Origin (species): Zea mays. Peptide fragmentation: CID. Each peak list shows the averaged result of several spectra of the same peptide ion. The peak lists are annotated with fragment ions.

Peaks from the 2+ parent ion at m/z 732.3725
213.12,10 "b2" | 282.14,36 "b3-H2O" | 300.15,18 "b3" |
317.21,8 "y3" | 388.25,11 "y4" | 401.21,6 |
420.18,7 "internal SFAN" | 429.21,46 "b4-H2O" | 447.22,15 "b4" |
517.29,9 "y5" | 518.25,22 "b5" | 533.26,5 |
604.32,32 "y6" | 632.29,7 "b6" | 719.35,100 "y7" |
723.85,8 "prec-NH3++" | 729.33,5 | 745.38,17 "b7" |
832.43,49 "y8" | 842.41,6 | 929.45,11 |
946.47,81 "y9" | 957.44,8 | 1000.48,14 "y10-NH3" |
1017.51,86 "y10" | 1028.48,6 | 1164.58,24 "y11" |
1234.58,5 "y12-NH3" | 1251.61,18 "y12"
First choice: (ac)-AVSFANLN(deam)SEAGLK
ID confidence: 0.99
Runners-up: none
Elemental formula: C64H102N16O23
Monoisotopic mass: 1462.7304 Da
Explained intensity: 93%
Bonds covered: 10 of 13
Order taken from the database: A1-V2, G12-K14